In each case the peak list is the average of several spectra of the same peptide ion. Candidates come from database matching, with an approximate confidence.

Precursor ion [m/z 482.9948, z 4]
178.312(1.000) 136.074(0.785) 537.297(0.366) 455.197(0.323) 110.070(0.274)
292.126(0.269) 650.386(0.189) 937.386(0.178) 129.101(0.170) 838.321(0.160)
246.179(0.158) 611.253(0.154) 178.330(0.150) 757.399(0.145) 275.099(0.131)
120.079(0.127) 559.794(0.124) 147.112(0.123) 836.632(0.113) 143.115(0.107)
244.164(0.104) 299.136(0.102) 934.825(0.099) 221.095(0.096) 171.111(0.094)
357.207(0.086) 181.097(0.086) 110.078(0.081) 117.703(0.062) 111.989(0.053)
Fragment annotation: 110.07 immonium H; 129.10 y1-H2O; 136.07 immonium Y; 147.11 y1; 246.18 y2; 292.13 YQ internal; 299.14 a2; 357.21 y3-NH3; 537.30 y4; 650.39 y5; 838.32 b6; 937.39 b7
Best match: YYDMHQVISAALYQVK (prob. 90%)
PTMs: none | Backbone bonds with an ion: 6 of 15 | From protein: UDP-galactopyranose mutase (glf, P37747) | Residues: 346-361 | Species: Escherichia coli | Order not shown by the fragments: Y1-Q6, I8-A11, Y13-Q14

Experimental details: The origin of the sample is Escherichia coli. The technique used to fragment the peptides was HCD.